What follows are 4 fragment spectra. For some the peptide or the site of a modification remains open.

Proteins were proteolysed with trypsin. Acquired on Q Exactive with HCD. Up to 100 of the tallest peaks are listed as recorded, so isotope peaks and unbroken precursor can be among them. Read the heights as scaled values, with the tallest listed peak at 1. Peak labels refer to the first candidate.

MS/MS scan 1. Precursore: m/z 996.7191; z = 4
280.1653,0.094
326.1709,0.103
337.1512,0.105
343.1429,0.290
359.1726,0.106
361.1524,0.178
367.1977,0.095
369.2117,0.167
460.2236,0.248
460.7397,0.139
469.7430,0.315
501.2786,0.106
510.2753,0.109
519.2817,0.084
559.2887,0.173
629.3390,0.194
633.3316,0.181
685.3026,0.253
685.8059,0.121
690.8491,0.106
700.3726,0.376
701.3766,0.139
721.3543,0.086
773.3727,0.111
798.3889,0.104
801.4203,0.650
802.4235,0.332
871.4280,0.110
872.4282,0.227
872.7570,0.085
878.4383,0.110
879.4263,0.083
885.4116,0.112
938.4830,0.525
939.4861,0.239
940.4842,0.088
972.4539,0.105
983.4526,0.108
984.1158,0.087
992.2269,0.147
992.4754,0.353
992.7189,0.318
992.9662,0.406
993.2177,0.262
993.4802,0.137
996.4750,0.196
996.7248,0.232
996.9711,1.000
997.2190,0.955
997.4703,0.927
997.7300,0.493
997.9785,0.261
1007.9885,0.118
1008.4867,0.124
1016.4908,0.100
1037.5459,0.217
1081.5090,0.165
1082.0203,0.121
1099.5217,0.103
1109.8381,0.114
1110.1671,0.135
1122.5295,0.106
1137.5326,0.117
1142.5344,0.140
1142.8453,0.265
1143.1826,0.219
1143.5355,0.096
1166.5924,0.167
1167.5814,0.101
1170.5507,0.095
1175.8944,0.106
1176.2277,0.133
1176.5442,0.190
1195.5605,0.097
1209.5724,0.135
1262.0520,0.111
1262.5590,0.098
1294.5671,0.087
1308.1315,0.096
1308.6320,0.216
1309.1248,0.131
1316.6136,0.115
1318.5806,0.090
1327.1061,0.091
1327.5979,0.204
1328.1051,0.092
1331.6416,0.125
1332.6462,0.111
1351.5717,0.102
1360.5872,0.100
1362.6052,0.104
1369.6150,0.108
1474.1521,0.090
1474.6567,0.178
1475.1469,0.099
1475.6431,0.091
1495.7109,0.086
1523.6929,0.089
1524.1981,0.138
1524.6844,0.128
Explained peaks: 996.9711 (precursor(4+)+i), 997.2190 (precursor(4+)+2i), 997.4703 (precursor(4+)+3i), 801.4203 (y(7)), 938.4830 (y(8)), 992.9662 (precursor-NH3(4+)+2i), 700.3726 (y(6)), 992.4754 (precursor-NH3(4+)), 802.4235 (y(7)+i), 992.7189 (precursor-NH3(4+)+i), 469.7430 (y(8)(2+)), 343.1429 (b(3)-H2O), 993.2177 (precursor-NH3(4+)+3i), 685.3026 (b(12)(2+)), 460.2236 (b(4)), 939.4861 (y(8)+i), 996.7248 (precursor(4+)), 872.4282 (y(22)(3+)), 1037.5459 (y(9)), 1308.6320 (y(22)(2+)+i), 629.3390 (y(5)), 633.3316 (y(11)(2+)), 1474.6567 (b(25)(2+)+i), 361.1524 (b(3)), 559.2887 (b(5)), 1166.5924 (y(10)), 1081.5090 (y(18)(2+)), 992.2269 (precursor-H2O(4+)), 1142.5344 (y(29)(3+)), 701.3766 (y(6)+i), 460.7397 (y(8)-H2O(2+)), 1524.1981 (b(26)(2+)+i), 1309.1248 (y(22)(2+)+2i), 1008.4867 (y(17)(2+)+i), 685.8059 (b(12)(2+)+i), 1082.0203 (y(18)(2+)+i), 1007.9885 (y(17)(2+)), 773.3727 (b(7)), 871.4280 (y(15)(2+)), 510.2753 (y(9)-H2O(2+)), 1369.6150 (b(12)), 501.2786 (y(4)), 690.8491 (y(12)(2+)), 359.1726 (int. C(cam)VV), 326.1709 (int. PEV), 1351.5717 (b(12)-H2O), 1475.1469 (b(25)(2+)+2i), 1195.5605 (b(20)(2+)), 1308.1315 (y(22)(2+)), 1475.6431 (b(25)(2+)+3i), 1474.1521 (b(25)(2+)), 1523.6929 (b(26)(2+)), 940.4842 (y(8)+2i), 721.3543 (y(18)(3+)), 1495.7109 (y(13)), 872.7570 (y(22)(3+)+i), 519.2817 (y(9)(2+))
Peptide call: VTC(cam)VVVDISKDDPEVQFSWFVDDVEVHTAQTQPR, carrying a potassium ion in place of a proton (+37.956 Da) at an undetermined site (confidence 90%)

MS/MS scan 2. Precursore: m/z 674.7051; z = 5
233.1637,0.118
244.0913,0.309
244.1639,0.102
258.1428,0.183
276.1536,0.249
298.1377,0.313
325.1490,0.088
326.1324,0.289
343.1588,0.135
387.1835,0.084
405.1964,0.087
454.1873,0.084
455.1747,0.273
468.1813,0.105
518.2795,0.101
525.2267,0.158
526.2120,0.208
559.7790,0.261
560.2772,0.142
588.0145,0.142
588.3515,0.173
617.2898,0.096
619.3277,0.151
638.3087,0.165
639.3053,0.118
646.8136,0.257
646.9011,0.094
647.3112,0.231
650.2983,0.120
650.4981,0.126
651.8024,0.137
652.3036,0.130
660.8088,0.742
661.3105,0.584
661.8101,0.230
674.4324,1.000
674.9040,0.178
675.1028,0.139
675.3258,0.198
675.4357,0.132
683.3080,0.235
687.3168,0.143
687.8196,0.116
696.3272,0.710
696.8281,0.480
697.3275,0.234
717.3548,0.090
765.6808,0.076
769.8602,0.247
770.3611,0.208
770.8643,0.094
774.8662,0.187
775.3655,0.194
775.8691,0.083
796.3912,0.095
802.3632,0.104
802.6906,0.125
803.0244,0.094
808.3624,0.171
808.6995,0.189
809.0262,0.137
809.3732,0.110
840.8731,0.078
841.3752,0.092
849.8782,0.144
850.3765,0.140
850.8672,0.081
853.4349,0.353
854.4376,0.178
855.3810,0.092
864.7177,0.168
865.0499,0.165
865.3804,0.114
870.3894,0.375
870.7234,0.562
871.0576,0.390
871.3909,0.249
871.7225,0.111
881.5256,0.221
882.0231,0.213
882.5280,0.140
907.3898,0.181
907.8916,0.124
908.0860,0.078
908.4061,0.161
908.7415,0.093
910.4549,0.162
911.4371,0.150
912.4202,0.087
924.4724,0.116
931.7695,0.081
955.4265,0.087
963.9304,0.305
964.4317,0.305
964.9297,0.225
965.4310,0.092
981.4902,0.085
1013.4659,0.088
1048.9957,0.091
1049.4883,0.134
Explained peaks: no ion series assigned
Peptide call: unidentified

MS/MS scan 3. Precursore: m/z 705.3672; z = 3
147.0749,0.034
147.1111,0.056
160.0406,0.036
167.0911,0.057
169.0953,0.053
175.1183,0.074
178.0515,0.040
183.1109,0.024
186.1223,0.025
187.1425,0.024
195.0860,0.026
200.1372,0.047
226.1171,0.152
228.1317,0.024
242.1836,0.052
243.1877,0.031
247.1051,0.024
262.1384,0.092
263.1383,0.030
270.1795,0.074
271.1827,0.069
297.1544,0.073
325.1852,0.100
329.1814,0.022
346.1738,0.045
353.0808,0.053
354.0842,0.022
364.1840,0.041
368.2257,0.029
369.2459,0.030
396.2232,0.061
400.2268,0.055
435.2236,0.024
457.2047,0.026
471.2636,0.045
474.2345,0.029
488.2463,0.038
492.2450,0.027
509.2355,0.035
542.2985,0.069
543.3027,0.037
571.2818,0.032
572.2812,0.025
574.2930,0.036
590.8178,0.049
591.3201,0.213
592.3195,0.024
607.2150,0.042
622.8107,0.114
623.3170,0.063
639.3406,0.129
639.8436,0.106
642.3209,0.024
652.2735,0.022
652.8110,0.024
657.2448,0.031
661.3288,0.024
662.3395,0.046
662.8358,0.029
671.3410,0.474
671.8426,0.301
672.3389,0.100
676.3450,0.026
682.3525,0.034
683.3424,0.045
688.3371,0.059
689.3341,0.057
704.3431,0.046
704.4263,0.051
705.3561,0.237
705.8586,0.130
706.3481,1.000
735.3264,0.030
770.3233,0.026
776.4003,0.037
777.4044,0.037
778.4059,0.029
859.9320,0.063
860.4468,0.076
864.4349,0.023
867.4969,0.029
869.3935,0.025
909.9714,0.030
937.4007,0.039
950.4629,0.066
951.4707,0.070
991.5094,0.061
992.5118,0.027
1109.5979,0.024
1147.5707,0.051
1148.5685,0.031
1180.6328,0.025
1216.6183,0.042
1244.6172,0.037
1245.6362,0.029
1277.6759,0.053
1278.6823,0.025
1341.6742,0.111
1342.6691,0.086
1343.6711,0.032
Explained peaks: 671.3410 (y(11)(2+)), 671.8426 (y(11)(2+)+i), 639.3406 (y(11)-CH4SO(2+)), 622.8107 (y(10)(2+)), 1341.6742 (y(11)), 639.8436 (y(11)-CH4SO(2+)+i), 325.1852 (int. PQV), 672.3389 (y(11)(2+)+2i), 262.1384 (y(2)), 1342.6691 (y(11)+i), 297.1544 (b(3)), 623.3170 (y(10)(2+)+i), 859.9320 (y(14)(2+)), 396.2232 (b(4)), 147.1111 (y(1)), 169.0953 (b(2)), 1277.6759 (y(11)-CH4SO), 1147.5707 (y(9)), 590.8178 (y(10)-CH4SO(2+)), 662.3395 (y(11)-H2O(2+)), 346.1738 (int. VYT-H2O), 364.1840 (int. VYT), 488.2463 (int. PQVY), 1244.6172 (y(10)), 574.2930 (y(9)(2+)), 1343.6711 (y(11)+2i), 1148.5685 (y(9)+i), 368.2257 (a(4)), 662.8358 (y(11)-H2O(2+)+i), 492.2450 (int. QVYT), 1278.6823 (y(11)-CH4SO+i), 642.3209 (b(6)-H2O)
Peptide call: APQVYTIPPPKEQM(ox)AK(cam)DK (confidence 35%); or APQVYTIPPPKE(cam)QM(ox)AKDK (confidence 35%)
Localization is not certain.

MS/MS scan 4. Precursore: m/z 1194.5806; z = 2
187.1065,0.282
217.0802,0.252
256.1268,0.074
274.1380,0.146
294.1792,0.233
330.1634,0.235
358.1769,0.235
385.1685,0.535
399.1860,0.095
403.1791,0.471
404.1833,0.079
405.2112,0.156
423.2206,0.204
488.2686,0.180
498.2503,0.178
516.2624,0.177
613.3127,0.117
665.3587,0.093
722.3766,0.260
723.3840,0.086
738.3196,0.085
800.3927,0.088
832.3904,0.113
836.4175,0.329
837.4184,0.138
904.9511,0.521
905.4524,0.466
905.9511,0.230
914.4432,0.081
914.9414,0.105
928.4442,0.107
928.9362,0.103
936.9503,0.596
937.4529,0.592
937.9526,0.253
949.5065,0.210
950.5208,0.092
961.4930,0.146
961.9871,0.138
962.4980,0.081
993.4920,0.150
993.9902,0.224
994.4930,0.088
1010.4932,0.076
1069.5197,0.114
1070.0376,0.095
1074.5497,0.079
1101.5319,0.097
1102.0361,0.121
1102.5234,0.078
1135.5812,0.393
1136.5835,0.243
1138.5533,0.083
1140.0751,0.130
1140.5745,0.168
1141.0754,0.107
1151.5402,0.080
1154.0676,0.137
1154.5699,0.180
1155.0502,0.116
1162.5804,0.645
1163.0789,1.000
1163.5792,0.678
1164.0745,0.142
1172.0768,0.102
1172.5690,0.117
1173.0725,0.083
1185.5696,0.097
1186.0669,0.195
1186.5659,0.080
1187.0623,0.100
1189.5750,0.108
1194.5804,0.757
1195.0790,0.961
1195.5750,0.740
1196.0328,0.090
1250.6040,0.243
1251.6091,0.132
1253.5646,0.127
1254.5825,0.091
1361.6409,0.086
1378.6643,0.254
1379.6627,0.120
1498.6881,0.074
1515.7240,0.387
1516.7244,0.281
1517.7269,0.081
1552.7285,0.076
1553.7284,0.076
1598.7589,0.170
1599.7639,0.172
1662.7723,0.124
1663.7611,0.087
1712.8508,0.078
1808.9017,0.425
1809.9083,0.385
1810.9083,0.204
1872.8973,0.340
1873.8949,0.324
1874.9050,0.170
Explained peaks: 1163.0789 (precursor-CH4SO(2+)+i), 1195.0790 (precursor(2+)+i), 1194.5804 (precursor(2+)), 1195.5750 (precursor(2+)+2i), 1163.5792 (precursor-CH4SO(2+)+2i), 1162.5804 (precursor-CH4SO(2+)), 936.9503 (y(14)(2+)), 937.4529 (y(14)(2+)+i), 385.1685 (b(4)-H2O), 904.9511 (y(14)-CH4SO(2+)), 403.1791 (b(4)), 905.4524 (y(14)-CH4SO(2+)+i), 1808.9017 (y(14)-CH4SO), 1135.5812 (y(8)), 1515.7240 (y(11)), 1809.9083 (y(14)-CH4SO+i), 1872.8973 (y(14)), 836.4175 (y(6)), 1873.8949 (y(14)+i), 187.1065 (b(2)), 1516.7244 (y(11)+i), 722.3766 (y(5)), 1378.6643 (y(10)), 937.9526 (y(14)(2+)+2i), 217.0802 (int. SE), 1136.5835 (y(8)+i), 1250.6040 (y(9)), 358.1769 (int. PIM(ox)), 330.1634 (int. SEL), 294.1792 (y(2)), 905.9511 (y(14)-CH4SO(2+)+2i), 993.9902 (y(15)(2+)+i), 949.5065 (y(7)), 1810.9083 (y(14)-CH4SO+2i), 423.2206 (y(3)), 1186.0669 (precursor-NH3(2+)), 488.2686 (a(5)), 498.2503 (b(5)-H2O), 516.2624 (b(5)), 1599.7639 (y(12)-CH4SO+i), 1874.9050 (y(14)+2i), 1598.7589 (y(12)-CH4SO), 405.2112 (y(3)-H2O), 993.4920 (y(15)(2+)), 961.4930 (y(15)-CH4SO(2+)), 274.1380 (b(3)), 1164.0745 (precursor-CH4SO(2+)+3i), 961.9871 (y(15)-CH4SO(2+)+i), 837.4184 (y(6)+i), 1251.6091 (y(9)+i), 1253.5646 (b(11)), 1662.7723 (y(12)), 1102.0361 (y(17)(2+)+i), 1379.6627 (y(10)+i), 613.3127 (b(6)), 928.4442 (y(14)-NH3(2+)), 1187.0623 (precursor-NH3(2+)+2i), 1101.5319 (y(17)(2+)), 1185.5696 (precursor-H2O(2+)), 665.3587 (y(4)), 994.4930 (y(15)(2+)+2i), 723.3840 (y(5)+i), 1361.6409 (y(10)-NH3), 738.3196 (int. PIM(ox)HQD), 1138.5533 (b(10)), 1517.7269 (y(11)+2i), 1186.5659 (precursor-NH3(2+)+i), 404.1833 (b(4)+i), 1074.5497 (b(10)-CH4SO), 1010.4932 (b(9)), 1552.7285 (b(13)), 1553.7284 (b(13)+i), 256.1268 (b(3)-H2O), 1498.6881 (y(11)-NH3)
Peptide call: SVSELPIM(ox)HQDWLNGK(glut)EFK (confidence 90%)
Modified residues: oxidation on M8 and glutarylation on K16